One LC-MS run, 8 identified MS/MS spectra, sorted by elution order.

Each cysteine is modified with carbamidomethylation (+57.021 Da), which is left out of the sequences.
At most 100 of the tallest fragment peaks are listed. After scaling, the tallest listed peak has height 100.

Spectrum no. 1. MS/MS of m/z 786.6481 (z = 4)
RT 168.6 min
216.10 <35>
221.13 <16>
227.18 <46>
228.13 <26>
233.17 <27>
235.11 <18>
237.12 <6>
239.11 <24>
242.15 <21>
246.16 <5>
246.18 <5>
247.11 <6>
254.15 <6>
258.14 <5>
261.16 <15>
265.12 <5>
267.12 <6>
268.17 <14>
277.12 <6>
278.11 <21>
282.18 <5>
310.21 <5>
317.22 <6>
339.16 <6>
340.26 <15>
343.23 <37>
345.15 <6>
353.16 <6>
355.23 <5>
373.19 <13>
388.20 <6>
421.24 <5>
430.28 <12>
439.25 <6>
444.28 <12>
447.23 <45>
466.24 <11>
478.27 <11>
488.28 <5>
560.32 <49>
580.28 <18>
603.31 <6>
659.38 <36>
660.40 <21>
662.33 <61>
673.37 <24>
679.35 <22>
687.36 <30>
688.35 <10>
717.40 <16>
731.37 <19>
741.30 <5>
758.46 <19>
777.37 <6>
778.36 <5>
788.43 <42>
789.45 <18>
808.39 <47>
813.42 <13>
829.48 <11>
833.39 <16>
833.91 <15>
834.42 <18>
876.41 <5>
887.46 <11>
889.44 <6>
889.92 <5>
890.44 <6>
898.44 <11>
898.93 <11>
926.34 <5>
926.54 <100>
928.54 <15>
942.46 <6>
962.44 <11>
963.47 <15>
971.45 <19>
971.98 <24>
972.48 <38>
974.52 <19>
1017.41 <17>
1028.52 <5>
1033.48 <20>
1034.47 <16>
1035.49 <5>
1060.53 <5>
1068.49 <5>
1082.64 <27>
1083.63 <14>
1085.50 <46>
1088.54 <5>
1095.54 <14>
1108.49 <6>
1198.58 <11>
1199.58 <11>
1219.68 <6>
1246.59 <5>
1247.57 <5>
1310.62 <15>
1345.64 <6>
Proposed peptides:
#1 THNLNVEYNIFEGTECHGVPAVVISQGR at M+3 (prob. 90%)
Share of listed intensity explained: 53%
Bonds covered: 19 of 27
Fragment annotation:
internal-SQ	216.10
internal-NL	228.13
internal-IF-CO	233.17
b2	239.11
internal-GVP	254.15
internal-IF	261.16
internal-VPA	268.17
internal-FE	277.12
internal-YN	278.11
b3	353.16
y4	447.23
b4	466.24
y5	560.32
b5	580.28
y6	659.38
b6-NH3	662.33
b6	679.35
y7	758.46
b7	808.39
y8	829.48
y16++	833.91
y17-H2O++	889.44
y17-NH3++	889.92
y17++	898.44
y9	926.54
y18-NH3++	963.47
b8	971.45
y18++	971.98
y18++ 13C	972.48
y19++	1028.52
b9-NH3	1068.49
y11	1082.64
b9	1085.50
b10	1198.58
b10 13C	1199.58
y12	1219.68
b11	1345.64

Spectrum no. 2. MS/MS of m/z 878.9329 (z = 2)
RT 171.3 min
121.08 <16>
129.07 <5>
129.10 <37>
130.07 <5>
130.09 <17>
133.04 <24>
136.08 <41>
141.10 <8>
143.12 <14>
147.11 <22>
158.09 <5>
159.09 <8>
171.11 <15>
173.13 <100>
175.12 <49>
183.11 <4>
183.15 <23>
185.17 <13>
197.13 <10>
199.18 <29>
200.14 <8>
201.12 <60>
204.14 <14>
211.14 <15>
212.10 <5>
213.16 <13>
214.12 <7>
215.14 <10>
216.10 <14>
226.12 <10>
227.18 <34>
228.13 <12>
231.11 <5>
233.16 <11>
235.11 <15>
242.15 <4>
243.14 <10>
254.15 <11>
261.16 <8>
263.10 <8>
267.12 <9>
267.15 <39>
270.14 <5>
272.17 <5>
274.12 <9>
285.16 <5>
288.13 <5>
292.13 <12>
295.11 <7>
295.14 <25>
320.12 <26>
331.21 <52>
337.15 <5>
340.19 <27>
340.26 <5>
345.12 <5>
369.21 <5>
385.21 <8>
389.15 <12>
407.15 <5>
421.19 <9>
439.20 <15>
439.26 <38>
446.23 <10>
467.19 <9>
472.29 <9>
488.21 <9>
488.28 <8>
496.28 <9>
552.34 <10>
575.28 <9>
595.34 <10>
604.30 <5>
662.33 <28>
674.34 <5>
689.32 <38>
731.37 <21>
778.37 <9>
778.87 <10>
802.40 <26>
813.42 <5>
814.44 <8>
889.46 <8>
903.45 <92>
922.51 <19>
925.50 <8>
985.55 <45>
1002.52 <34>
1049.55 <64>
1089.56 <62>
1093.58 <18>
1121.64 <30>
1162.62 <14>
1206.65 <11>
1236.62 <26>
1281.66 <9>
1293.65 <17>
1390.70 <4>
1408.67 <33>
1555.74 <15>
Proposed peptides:
#1 SIFN[Deamidated]GFSVTINEDGVR at M+1 (prob. 90%)
Share of listed intensity explained: 40%
Bonds covered: 13 of 15
Fragment annotation:
y1-NH3	158.09
a2	173.13
y1	175.12
b2-H2O	183.11
b2	201.12
internal-GFS-H2O	274.12
internal-GFS	292.13
internal-FN[Deamidated]G	320.12
y3	331.21
internal-N[Deamidated]GFS	407.15
y4	446.23
internal-FN[Deamidated]GF	467.19
y5	575.28
y6	689.32
y14++	778.37
y14++ 13C	778.87
y7	802.40
y8	903.45
y9	1002.52
y10	1089.56
y11	1236.62
y12	1293.65
y13	1408.67
y14	1555.74

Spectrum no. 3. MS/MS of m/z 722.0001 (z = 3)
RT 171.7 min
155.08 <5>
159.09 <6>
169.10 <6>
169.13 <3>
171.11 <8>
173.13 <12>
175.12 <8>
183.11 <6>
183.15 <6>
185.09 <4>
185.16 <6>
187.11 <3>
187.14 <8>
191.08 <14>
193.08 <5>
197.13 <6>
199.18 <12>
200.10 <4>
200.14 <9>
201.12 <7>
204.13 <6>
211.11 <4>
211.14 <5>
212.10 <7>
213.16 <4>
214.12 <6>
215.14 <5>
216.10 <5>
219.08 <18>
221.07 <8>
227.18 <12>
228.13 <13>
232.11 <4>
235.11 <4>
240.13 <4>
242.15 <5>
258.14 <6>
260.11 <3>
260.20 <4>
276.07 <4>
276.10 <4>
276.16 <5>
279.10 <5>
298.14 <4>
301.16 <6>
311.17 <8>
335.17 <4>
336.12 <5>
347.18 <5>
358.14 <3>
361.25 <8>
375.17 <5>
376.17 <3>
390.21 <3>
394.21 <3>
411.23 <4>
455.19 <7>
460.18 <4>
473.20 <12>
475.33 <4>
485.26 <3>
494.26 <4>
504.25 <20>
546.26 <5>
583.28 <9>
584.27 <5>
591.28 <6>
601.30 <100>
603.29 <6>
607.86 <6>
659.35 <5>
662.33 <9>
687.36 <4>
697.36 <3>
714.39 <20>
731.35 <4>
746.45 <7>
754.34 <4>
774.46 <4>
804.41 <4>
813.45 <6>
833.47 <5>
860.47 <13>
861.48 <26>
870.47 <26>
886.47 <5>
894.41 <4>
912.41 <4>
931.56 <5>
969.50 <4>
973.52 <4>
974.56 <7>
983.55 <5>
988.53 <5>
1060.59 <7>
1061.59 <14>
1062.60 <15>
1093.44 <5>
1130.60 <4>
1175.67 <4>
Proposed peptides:
#1 AAGYDLYSAYDCVIPPMEK at M+1 (prob. 99%)
Share of listed intensity explained: 28%
Bonds covered: 9 of 18
Fragment annotation:
b3	200.10
y2-H2O	258.14
y2	276.16
y5++	301.16
internal-GYD	336.12
internal-PME	358.14
internal-PPME	455.19
b5-H2O	460.18
y4	504.25
y5-NH3	584.27
b6	591.28
y5	601.30
y6-NH3	697.36
y6	714.39
b7	754.34
y7	813.45
b9-H2O	894.41
b9	912.41

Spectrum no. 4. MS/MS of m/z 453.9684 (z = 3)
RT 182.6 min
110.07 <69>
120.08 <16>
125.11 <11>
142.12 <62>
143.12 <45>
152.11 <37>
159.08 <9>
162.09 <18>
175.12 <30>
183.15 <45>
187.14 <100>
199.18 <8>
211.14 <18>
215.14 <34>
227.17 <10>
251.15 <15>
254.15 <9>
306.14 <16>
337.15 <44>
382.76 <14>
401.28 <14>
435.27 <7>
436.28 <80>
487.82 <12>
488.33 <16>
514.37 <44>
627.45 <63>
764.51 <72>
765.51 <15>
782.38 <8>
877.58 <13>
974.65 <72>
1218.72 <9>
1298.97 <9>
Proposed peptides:
#1 LTGLPLHLLLLR at M+1 (prob. 99%)
Share of listed intensity explained: 62%
Bonds covered: 8 of 11
Fragment annotation:
imm H	110.07
internal-TG	159.08
y1	175.12
internal-LP-CO	183.15
a2	187.14
internal-LL-CO	199.18
internal-LP	211.14
b2	215.14
internal-LL	227.17
internal-LH	251.15
b3-H2O	254.15
y6++	382.76
y3	401.28
y8++	487.82
y4	514.37
y5	627.45
y6	764.51
y7	877.58
y8	974.65

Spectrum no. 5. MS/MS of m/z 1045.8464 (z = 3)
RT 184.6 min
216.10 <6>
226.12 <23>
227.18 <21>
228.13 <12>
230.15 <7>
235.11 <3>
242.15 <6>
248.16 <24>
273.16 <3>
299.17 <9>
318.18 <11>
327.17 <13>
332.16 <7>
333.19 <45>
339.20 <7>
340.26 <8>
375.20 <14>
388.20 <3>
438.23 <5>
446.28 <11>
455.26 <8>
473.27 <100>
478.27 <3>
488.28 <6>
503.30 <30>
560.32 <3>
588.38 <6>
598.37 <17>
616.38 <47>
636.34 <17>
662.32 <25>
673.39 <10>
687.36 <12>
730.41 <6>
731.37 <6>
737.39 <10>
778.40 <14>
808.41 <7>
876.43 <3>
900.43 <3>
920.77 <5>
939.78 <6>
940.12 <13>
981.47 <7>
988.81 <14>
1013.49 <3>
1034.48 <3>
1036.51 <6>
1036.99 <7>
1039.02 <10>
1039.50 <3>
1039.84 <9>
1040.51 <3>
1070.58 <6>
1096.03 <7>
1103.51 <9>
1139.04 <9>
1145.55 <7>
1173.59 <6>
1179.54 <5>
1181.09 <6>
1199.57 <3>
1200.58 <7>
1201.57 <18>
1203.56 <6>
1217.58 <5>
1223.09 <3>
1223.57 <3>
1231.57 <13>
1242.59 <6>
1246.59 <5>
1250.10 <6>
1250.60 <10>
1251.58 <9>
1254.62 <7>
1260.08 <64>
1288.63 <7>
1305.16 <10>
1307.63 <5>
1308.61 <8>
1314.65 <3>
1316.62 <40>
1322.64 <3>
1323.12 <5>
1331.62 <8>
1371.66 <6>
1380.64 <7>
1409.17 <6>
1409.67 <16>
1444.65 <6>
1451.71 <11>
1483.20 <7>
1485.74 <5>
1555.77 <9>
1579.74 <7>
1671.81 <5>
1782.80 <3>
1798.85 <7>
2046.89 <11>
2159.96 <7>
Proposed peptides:
#1 AVFGKIGGQADEYGADALERMFATYPQTK at M+1 (prob. 99%)
Share of listed intensity explained: 65%
Bonds covered: 17 of 28
Fragment annotation:
internal-PQ	226.12
y4-H2O++	228.13
y2-H2O	230.15
y2	248.16
b3	318.18
internal-PQT	327.17
internal-FGK	333.19
b4	375.20
internal-FGKI	446.28
y4-H2O	455.26
y4	473.27
b5	503.30
a6	588.38
b6-H2O	598.37
b6	616.38
y5	636.34
b7	673.39
y6	737.39
y13++	778.40
y7	808.41
y17++	981.47
y27+++	988.81
y18-H2O++	1036.99
p-H2O+++	1039.50
p-NH3+++	1039.84
y19++	1103.51
y20++	1139.04
b12	1173.59
b23++	1199.57
y22++	1231.57
b24++	1250.10
b24++ 13C	1250.60
y23-NH3++	1251.58
y23++	1260.08
y24-H2O++	1307.63
y24++	1316.62
b25-H2O++	1322.64
b25-NH3++	1323.12
b25++	1331.62
y11	1371.66
y26++	1409.17
y26++ 13C	1409.67
y13	1555.77
b16	1579.74
y16	1798.85

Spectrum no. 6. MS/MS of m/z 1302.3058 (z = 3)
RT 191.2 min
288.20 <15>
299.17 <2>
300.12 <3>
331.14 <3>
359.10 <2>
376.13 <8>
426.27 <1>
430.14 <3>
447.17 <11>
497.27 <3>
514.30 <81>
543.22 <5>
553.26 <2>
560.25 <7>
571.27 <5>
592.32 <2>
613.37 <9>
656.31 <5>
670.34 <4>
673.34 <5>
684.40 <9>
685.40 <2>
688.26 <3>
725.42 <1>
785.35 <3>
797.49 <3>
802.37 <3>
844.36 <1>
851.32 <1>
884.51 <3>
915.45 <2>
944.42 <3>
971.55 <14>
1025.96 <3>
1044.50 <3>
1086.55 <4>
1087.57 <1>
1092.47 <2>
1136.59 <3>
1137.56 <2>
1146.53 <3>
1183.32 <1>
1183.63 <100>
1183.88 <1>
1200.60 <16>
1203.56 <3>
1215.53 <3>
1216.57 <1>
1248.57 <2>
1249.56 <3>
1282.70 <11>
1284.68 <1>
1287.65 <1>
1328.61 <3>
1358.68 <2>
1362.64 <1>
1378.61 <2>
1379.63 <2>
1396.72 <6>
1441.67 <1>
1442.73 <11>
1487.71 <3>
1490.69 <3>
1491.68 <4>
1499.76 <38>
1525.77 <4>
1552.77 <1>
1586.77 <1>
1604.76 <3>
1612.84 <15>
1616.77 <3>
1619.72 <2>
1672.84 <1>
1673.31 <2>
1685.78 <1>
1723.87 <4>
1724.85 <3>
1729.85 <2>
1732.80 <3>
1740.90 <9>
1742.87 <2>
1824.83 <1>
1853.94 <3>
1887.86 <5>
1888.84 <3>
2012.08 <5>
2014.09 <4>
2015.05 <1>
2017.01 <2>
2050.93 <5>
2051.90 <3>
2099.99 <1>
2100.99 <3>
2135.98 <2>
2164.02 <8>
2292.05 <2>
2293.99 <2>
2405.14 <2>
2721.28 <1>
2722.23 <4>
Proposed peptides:
#1 NNM[Oxidation]ALLELERPVECSDYIQLGCVPDSSLAVPELR at M+1 (prob. 99%)
Share of listed intensity explained: 79%
Bonds covered: 26 of 33
Fragment annotation:
y2	288.20
internal-QLG	299.17
internal-PDS	300.12
internal-LGC	331.14
b3-NH3	359.10
b3	376.13
b4-NH3	430.14
b4	447.17
y4-NH3	497.27
y4	514.30
b5-NH3	543.22
b5	560.25
internal-PDSSLA	571.27
y11++	592.32
y5	613.37
b6-NH3	656.31
b6	673.34
y6	684.40
internal-PVECSD	688.26
b7-NH3	785.35
y7	797.49
b7	802.37
y8	884.51
b8	915.45
b16++	944.42
y9	971.55
b17++	1025.96
b9	1044.50
b19++	1146.53
y11	1183.63
b10	1200.60
y12	1282.70
b12	1396.72
y13	1442.73
y14	1499.76
b13	1525.77
y15	1612.84
y29++	1672.84
b14	1685.78
y16-NH3	1723.87
y16	1740.90
b16	1887.86
b17	2050.93
b18	2164.02
b19	2292.05
b20	2405.14
b23	2721.28

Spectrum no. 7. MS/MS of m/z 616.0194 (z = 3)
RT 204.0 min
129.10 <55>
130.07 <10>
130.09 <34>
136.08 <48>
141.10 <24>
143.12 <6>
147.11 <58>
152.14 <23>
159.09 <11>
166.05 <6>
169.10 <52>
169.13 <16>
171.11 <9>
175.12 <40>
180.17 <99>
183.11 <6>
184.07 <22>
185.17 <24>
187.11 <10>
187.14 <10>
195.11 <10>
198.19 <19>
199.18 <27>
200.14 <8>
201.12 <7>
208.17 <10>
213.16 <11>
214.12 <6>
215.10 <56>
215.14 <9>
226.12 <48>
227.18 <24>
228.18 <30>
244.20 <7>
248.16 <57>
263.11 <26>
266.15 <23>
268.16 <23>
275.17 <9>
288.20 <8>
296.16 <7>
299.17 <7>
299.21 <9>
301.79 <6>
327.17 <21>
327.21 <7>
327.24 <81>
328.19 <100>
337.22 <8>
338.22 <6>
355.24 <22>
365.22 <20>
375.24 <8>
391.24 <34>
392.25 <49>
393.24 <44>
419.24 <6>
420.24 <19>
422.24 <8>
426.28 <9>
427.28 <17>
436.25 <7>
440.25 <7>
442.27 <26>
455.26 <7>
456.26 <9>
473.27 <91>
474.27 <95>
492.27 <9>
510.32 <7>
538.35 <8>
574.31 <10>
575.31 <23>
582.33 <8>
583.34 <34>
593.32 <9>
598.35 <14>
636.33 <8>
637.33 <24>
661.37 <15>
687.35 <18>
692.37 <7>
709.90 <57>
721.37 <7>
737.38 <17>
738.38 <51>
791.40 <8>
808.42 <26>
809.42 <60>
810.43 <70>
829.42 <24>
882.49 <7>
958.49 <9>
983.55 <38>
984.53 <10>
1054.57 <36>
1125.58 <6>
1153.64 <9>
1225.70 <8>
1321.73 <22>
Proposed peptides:
#1 VDLVPPAVATAWSHLLR at M+1 (prob. 99%)
Share of listed intensity explained: 16%
Bonds covered: 11 of 16
Fragment annotation:
imm W	159.09
y1	175.12
a2	187.11
b2	215.10
y2	288.20
b3	328.19
y8++	492.27
y4	538.35
y12++	661.37
y13++	709.90
y7	882.49
y9	1054.57
y10	1153.64
y12	1321.73

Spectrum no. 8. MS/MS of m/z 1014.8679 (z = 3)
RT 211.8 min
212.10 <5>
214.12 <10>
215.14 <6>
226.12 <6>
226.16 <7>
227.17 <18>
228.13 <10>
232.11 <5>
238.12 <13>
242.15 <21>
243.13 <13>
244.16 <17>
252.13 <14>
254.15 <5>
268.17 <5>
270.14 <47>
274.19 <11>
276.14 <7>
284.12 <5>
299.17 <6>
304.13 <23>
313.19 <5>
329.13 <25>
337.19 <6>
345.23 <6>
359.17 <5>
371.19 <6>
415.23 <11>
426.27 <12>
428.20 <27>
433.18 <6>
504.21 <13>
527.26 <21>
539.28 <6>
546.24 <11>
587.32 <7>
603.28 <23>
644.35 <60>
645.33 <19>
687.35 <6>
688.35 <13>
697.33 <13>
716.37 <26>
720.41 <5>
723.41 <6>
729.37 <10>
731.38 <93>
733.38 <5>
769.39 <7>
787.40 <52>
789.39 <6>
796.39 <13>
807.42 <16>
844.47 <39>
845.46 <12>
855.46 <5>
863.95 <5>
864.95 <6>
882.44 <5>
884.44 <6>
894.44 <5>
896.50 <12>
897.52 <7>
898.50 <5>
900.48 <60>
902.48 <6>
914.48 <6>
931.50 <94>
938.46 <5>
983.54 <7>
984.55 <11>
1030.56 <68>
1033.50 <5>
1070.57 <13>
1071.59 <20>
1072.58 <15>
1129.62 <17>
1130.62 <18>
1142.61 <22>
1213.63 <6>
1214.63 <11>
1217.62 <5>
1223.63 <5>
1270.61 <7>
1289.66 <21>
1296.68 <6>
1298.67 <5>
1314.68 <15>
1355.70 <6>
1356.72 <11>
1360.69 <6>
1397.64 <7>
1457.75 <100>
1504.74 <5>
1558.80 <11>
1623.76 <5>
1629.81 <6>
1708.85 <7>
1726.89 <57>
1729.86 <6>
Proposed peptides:
#1 M[Oxidation]GVEAVLALLEATPATPACVVSLSGNQAVR at M+2 (prob. 99%)
Share of listed intensity explained: 72%
Bonds covered: 24 of 29
Fragment annotation:
internal-LE-CO	215.14
internal-LL	227.17
internal-LE	243.13
internal-ATP-H2O	252.13
internal-ATP	270.14
y2	274.19
a3	276.14
internal-QAV	299.17
b3	304.13
internal-PAC	329.13
y3	345.23
internal-CVV	359.17
internal-TPAT	371.19
internal-PACV	428.20
b4	433.18
b5	504.21
internal-PACVV	527.26
b6-CH4SO	539.28
y5	587.32
b6	603.28
y6	644.35
y12++	645.33
b7	716.37
b8-CH4SO	723.41
y14++	729.37
y7	731.38
b8-H2O	769.39
b8	787.40
y8	844.47
y17++	863.95
b9	900.48
y18++	914.48
y9	931.50
y10	1030.56
y11	1129.62
y11 13C	1130.62
b11	1142.61
b12	1213.63
b12 13C	1214.63
y12	1289.66
b13-H2O	1296.68
b13	1314.68
y13	1360.69
y14	1457.75
y15	1558.80
y16	1629.81
y17-H2O	1708.85
y17	1726.89

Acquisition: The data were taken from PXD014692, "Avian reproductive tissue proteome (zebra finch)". Source organism: Taeniopygia guttata. The sample: run type: fraction series; extract: RIPA buffer protein extract, SDS-PAGE in-gel tryptic digest. The sample was digested using trypsin. The spectra come from Q Exactive, and fragmentation was by HCD.